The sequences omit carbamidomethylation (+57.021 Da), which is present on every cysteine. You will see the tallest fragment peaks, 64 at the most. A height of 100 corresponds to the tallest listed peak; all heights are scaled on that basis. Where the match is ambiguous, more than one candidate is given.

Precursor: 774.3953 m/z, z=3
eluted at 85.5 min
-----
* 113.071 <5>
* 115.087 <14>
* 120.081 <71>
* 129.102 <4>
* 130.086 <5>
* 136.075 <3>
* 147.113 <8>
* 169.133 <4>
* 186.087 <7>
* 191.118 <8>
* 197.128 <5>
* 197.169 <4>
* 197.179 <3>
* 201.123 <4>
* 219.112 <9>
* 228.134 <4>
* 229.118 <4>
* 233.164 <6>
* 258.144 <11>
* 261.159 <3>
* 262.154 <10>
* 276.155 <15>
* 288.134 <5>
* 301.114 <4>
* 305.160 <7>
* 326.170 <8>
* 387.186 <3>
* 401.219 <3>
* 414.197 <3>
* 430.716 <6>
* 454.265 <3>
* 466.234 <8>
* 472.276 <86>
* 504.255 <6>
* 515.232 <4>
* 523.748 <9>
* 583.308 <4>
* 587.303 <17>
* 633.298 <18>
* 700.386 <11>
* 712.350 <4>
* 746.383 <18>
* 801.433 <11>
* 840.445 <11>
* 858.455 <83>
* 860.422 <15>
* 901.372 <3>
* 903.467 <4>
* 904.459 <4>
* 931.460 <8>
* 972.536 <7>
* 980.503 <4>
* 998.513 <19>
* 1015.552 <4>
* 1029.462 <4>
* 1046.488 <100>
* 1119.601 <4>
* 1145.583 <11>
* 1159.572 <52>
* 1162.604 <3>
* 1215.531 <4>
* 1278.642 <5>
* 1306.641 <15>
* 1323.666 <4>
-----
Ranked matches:
1. ARFEELNADLFR[Deamidated]GTLDPVEK (high, 99%)
Modifications: citrullination on R12 | Chemical formula: C103H161N27O34 | Explained intensity: 87% | Protein match: Heat shock cognate 71 kDa protein (HSPA8, P11142)
Ion assignments:
mz,ion
1046.488,b_9
472.276,y_4
858.455,y_8
120.081,Imm-F
1159.572,b_10
998.513,y_9-NH3
746.383,b_6
633.298,b_5
587.303,y_5
276.155,y_2
860.422,b_7
1306.641,b_11
801.433,y_7
700.386,y_6
1145.583,y_10-NH3
258.144,y_2-H2O
840.445,y_8-H2O
523.748,b_9(2+)
326.170,internal LDP
931.460,b_8
147.113,y_1
466.234,b_8(2+)
186.087,internal NA
305.160,internal FR[Deamidated]
504.255,b_4
430.716,b_7(2+)
233.164,internal LF-CO
1278.642,a_11
197.128,internal PV
130.086,y_1-NH3
129.102,y_1-H2O
169.133,internal PV-CO
201.123,internal DL-CO
903.467,a_8
301.114,internal NAD
1029.462,b_9-NH3
228.134,internal LN
229.118,internal DL
515.232,b_9-NH3(2+)
261.159,internal LF
1162.604,y_10
414.197,internal LNAD
401.219,y_7(2+)
454.265,y_4-H2O
387.186,internal GTLD

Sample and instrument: Sample from Homo sapiens. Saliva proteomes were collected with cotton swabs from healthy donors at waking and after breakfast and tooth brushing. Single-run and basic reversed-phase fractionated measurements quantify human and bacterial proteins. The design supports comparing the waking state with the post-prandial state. The protease used was trypsin. Fragmentation | HCD.